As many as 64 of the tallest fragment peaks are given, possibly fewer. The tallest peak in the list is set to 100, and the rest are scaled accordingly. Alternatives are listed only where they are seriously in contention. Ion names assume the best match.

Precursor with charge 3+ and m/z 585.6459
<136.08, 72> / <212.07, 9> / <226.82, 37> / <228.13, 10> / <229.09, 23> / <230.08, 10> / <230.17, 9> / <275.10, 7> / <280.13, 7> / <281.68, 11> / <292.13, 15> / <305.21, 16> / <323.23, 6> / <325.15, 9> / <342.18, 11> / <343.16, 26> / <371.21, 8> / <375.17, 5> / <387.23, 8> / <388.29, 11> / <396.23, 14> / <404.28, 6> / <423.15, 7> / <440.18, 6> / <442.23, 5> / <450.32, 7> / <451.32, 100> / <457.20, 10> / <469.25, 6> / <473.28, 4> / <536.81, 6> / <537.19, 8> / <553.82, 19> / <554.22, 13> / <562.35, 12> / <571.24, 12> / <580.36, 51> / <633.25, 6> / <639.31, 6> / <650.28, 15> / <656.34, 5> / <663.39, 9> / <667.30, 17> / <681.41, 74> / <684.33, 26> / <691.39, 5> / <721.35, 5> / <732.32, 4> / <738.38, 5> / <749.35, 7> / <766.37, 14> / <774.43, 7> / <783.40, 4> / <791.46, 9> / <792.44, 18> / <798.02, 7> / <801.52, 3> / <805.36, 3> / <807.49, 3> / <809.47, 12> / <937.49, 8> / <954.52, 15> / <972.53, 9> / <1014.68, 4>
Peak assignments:
136.08	Y immonium
212.07	b2-NH3
228.13	int(NL)
229.09	b2
230.08	int(DN)
281.68	y2-H2O^2
292.13	int(YQ)
305.21	intact tag
325.15	b3-NH3
342.18	b3
343.16	int(NLD)
396.23	y4-H2O^2
440.18	b4-NH3
442.23	int(DNLV)
451.32	y1
457.20	b4
554.22	b5-NH3
562.35	y2-H2O
571.24	b5
580.36	y2
656.34	a6
663.39	y3-H2O
667.30	b6-NH3
681.41	y3
684.33	b6
766.37	b7-NH3
783.40	b7
791.46	y4-H2O
792.44	y4-NH3
809.47	y4
954.52	y5-H2O
972.53	y5
Call: NNLDNLVYQTEK(tmtpro)
Probability: 99%
Modified residues: a TMTpro tag on K12
Formula: C70[13C]7H124N18[15N]2O26
Error: -0.7 ppm
Explained intensity: 72%
Backbone bonds with an ion: 10 of 11
Species: Bdellovibrio bacteriovorus
Order not shown by the fragments: none

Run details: The digestion used trypsin. Instrument | Orbitrap Fusion Lumos.